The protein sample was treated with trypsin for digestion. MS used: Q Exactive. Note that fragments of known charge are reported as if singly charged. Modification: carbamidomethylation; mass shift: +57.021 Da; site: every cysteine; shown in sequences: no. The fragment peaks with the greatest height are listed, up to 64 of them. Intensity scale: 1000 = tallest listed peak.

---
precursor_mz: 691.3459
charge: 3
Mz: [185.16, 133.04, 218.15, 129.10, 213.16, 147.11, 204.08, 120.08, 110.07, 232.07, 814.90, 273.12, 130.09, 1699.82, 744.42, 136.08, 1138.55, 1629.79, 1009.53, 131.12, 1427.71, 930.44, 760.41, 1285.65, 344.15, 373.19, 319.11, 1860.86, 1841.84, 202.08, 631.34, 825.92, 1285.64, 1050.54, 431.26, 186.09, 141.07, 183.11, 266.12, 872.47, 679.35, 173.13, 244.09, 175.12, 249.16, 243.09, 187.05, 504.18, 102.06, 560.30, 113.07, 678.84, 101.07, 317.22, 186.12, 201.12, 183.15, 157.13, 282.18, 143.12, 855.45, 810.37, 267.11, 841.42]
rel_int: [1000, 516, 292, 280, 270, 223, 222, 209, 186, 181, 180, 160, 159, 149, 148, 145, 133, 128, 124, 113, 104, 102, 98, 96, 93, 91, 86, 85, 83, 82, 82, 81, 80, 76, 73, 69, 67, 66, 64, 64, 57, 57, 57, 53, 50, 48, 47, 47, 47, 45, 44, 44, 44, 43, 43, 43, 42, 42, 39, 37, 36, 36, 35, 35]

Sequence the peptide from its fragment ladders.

The uncharged mass of the precursor at m/z 691.3459 (3+) is 2071.016 Da.

y ladder as read from the C-terminus, with water plus a proton (19.018) as the base:
y1 147.11: +128.09 = K
y2 218.15: +71.04 = A
y3 317.22: +99.07 = V
y4 431.26: +114.04 = N
y5 560.30: +129.04 = E
y6 631.34: +71.04 = A
y7 744.42: +113.08 = L/I
y8 872.47: +128.05 = Q
y9 1009.53: +137.06 = H
y11 1285.65: +276.12 = possibly E + F
y13 1427.71: +142.06 = a gap consistent with A + A
y? 1699.82: +272.11 = an open gap
MH+ - last y ion: 372.20 = an open gap

In the b series, reading runs from the N-terminus and begins at a proton (1.007):
b2 213.16: +212.15 = possibly L/I + V
b3 373.19: +160.03 = C(+57.02)

These steps get as far as [212.15 Da]C[272.11 Da][142.06 Da][276.12 Da]HQLAENVAK, leaving the gaps open. Mass does not tell L from I, so L stands for either.

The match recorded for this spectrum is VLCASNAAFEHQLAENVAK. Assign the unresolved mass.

- VL: calculated 212.152, observed 212.15
- ASN: calculated 272.112, observed 272.11
- AA: calculated 142.074, observed 142.06
- FE: calculated 276.111, observed 276.12
Total: 2071.016 Da calculated, 2071.016 Da from the precursor.

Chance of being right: 0.99
Peak annotations:
m/z 185.16: a2
m/z 133.04: Imm-C(cam)
m/z 218.15: y2
m/z 129.10: y1-H2O
m/z 213.16: b2
m/z 147.11: y1
m/z 204.08: internal CA-CO
m/z 120.08: Imm-F
m/z 110.07: Imm-H
m/z 232.07: internal CA
m/z 814.90: y15^2
m/z 273.12: internal ASN
m/z 130.09: y1-NH3
m/z 1699.82: y16
m/z 744.42: y7
m/z 1009.53: y9
m/z 1427.71: y13
m/z 930.44: y17^2
m/z 1285.65: y11
m/z 344.15: internal ASNA
m/z 373.19: b3
m/z 319.11: internal CAS
m/z 1841.84: y17-H2O
m/z 202.08: internal SN
m/z 631.34: y6
m/z 431.26: y4
m/z 186.09: internal NA
m/z 266.12: internal HQ
m/z 872.47: y8
m/z 244.09: internal EN
m/z 102.06: Imm-E
m/z 560.30: y5
m/z 678.84: y12^2
m/z 101.07: Imm-Q
m/z 317.22: y3
m/z 201.12: y2-NH3
m/z 855.45: y8-NH3
m/z 841.42: y16-H2O^2